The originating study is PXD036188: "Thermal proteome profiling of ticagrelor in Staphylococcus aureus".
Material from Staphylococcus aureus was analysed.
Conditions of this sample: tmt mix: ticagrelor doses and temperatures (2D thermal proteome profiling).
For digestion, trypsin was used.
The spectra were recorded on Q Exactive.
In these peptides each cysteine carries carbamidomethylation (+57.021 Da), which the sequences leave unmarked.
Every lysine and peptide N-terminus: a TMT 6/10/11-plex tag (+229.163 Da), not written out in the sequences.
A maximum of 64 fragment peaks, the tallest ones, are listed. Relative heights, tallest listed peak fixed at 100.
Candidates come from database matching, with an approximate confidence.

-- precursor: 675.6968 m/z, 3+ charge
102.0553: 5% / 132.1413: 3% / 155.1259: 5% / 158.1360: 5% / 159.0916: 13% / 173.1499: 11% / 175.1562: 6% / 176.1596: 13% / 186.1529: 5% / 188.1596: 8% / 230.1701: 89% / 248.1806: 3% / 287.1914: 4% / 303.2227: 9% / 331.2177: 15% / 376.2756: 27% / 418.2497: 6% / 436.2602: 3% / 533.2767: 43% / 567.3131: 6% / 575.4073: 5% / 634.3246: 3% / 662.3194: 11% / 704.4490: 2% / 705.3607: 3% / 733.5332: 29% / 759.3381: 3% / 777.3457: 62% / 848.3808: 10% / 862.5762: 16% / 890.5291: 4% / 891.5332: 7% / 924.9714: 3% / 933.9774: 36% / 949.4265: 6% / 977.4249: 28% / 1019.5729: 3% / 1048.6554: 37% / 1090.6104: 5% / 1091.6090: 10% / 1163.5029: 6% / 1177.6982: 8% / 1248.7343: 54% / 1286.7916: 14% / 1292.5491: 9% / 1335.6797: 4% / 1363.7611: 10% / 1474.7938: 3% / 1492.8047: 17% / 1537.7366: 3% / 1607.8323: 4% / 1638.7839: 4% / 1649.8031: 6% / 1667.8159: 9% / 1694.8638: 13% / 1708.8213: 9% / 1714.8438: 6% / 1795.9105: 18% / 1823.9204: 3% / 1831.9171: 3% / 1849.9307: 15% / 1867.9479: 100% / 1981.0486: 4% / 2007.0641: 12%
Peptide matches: {"TSDEDAEWEKK": "very strong, 99%"}
Formula: C80[13C]12H144N17[15N]3O30
Theoretical neutral mass: 2024.0671 Da
Precursor error: +0.7 ppm
Matched intensity: 60%
Bond coverage: 10 of 10
Peak assignments:
| m/z | ion |
|---|---|
| 230.1701 | tag ion |
| 777.3457 | b5 |
| 1248.7343 | y6 |
| 533.2767 | b3 |
| 1048.6554 | y4 |
| 733.5332 | y2 |
| 977.4249 | b7 |
| 376.2756 | y1 |
| 1492.8047 | y8 |
| 862.5762 | y3 |
| 331.2177 | b1 |
| 159.0916 | W immonium |
| 1694.8638 | y10 |
| 662.3194 | b4 |
| 848.3808 | b6 |
| 1363.7611 | y7 |
| 303.2227 | a1 |
| 1292.5491 | b9 |
| 1177.6982 | y5 |
| 1649.8031 | b10 |
| 949.4265 | a7 |
| 1163.5029 | b8 |
| 418.2497 | b2 |
| 102.0553 | E immonium |
| 1607.8323 | y9 |
| 634.3246 | a4 |
| 759.3381 | b5-H2O |
| 1474.7938 | y8-H2O |